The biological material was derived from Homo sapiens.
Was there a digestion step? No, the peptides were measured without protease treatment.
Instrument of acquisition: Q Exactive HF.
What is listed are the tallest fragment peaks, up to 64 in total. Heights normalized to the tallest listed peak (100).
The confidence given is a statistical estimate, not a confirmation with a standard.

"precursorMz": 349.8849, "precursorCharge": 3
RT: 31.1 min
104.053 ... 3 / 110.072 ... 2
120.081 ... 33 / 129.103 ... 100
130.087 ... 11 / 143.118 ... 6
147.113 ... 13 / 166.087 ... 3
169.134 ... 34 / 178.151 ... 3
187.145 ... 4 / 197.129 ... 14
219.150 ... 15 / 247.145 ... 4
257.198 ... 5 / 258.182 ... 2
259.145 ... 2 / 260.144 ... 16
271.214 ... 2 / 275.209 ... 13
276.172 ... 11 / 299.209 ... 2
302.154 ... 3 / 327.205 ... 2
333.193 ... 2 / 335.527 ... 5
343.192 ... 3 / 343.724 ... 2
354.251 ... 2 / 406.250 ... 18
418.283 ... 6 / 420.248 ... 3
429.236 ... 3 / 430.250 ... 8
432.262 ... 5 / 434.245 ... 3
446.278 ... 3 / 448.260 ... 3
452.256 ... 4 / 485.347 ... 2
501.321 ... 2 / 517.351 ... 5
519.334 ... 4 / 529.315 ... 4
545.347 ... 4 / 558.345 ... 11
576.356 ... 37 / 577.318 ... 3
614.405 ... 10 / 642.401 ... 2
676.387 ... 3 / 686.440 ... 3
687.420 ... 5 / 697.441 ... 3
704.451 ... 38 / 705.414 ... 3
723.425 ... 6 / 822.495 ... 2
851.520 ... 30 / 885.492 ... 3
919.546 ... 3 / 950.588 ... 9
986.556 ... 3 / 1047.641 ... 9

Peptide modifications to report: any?
No modifications to list.

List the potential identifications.
PVFKGIMKK
How sure: confident

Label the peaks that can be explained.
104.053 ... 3 imm M / 110.072 ... 2 ?
120.081 ... 33 imm F / 129.103 ... 100 y1-H2O
130.087 ... 11 y1-NH3 / 143.118 ... 6 ?
147.113 ... 13 y1 / 166.087 ... 3 ?
169.134 ... 34 a2 / 178.151 ... 3 ?
187.145 ... 4 ? / 197.129 ... 14 b2
219.150 ... 15 int VF-CO / 247.145 ... 4 int VF
257.198 ... 5 y2-H2O / 258.182 ... 2 y2-NH3
259.145 ... 2 ? / 260.144 ... 16 int MK
271.214 ... 2 ? / 275.209 ... 13 y2
276.172 ... 11 int FK / 299.209 ... 2 int KGI
302.154 ... 3 int GIM / 327.205 ... 2 ?
333.193 ... 2 int FKG / 335.527 ... 5 ?
343.192 ... 3 ? / 343.724 ... 2 ?
354.251 ... 2 ? / 406.250 ... 18 y3
418.283 ... 6 ? / 420.248 ... 3 ?
429.236 ... 3 ? / 430.250 ... 8 int KGIM
432.262 ... 5 int VFKG / 434.245 ... 3 ?
446.278 ... 3 int FKGI / 448.260 ... 3 ?
452.256 ... 4 ? / 485.347 ... 2 ?
501.321 ... 2 y4-H2O / 517.351 ... 5 ?
519.334 ... 4 y4 / 529.315 ... 4 b5
545.347 ... 4 ? / 558.345 ... 11 ?
576.356 ... 37 y5 / 577.318 ... 3 ?
614.405 ... 10 a6 / 642.401 ... 2 b6
676.387 ... 3 ? / 686.440 ... 3 ?
687.420 ... 5 y6-NH3 / 697.441 ... 3 ?
704.451 ... 38 y6 / 705.414 ... 3 ?
723.425 ... 6 ? / 822.495 ... 2 ?
851.520 ... 30 y7 / 885.492 ... 3 ?
919.546 ... 3 ? / 950.588 ... 9 y8
986.556 ... 3 ? / 1047.641 ... 9 prec

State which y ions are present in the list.
y1, y2, y3, y4, y5, y6, y7 and y8.

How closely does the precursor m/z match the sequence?
The error is +1.7 ppm relative to the theoretical m/z of 349.8843.

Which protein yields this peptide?
ATP-dependent RNA helicase DDX54 (DDX54, Q8TDD1), residues 106 to 114.